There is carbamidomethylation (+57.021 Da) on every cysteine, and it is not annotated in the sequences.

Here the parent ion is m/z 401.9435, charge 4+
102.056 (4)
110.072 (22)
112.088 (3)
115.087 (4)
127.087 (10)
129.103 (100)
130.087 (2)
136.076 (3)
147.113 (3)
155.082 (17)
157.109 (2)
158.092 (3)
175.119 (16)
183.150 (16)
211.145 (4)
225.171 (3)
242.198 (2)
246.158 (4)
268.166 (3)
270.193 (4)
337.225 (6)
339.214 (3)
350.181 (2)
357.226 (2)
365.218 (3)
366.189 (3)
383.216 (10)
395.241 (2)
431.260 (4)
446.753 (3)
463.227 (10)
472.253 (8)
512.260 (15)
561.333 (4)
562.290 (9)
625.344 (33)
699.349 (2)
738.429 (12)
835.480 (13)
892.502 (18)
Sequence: RLSDSSEMHVSSNR (confidence 99%)
Calculated monoisotopic mass: 1603.7373 Da
Error: +4.7 ppm
Intensity explained: 27%
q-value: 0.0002
Protein match: DUF4878 domain-containing protein (HMPREF9195_01816, A0AA87TED2)
Residues: 153-166
Observed mass: 1603.745 Da
Order not shown by the fragments: R1-L2, S5-M8, S11-N13
Annotation:
102.056 (4) (E immonium)
110.072 (22) (H immonium)
112.088 (3) (R-NH3 immonium)
115.087 (4) (unassigned)
127.087 (10) (b2-NH3^2)
129.103 (100) (unassigned)
130.087 (2) (unassigned)
136.076 (3) (unassigned)
147.113 (3) (unassigned)
155.082 (17) (unassigned)
157.109 (2) (y1-H2O)
158.092 (3) (y1-NH3)
175.119 (16) (y1)
183.150 (16) (unassigned)
211.145 (4) (unassigned)
225.171 (3) (unassigned)
242.198 (2) (a2)
246.158 (4) (unassigned)
268.166 (3) (unassigned)
270.193 (4) (b2)
337.225 (6) (unassigned)
339.214 (3) (b3-H2O)
350.181 (2) (y6^2)
357.226 (2) (b3)
365.218 (3) (unassigned)
366.189 (3) (unassigned)
383.216 (10) (unassigned)
395.241 (2) (unassigned)
431.260 (4) (unassigned)
446.753 (3) (unassigned)
463.227 (10) (y4)
472.253 (8) (b4)
512.260 (15) (unassigned)
561.333 (4) (unassigned)
562.290 (9) (y5)
625.344 (33) (unassigned)
699.349 (2) (y6)
738.429 (12) (unassigned)
835.480 (13) (unassigned)
892.502 (18) (unassigned)
Another precursor seems to contribute: SKPGPLLEHAR, 3+, precursor 402.23. Ions: 246.158 y2 | 383.216 y3 | 512.260 y4 | 625.344 y5 | 738.429 y6 | 835.480 y7 | 892.502 y8

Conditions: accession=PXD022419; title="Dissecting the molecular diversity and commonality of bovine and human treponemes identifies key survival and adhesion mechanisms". Experimental condition: material: cell pellet. Enzymatic digestion was performed using trypsin. Instrument: Q Exactive.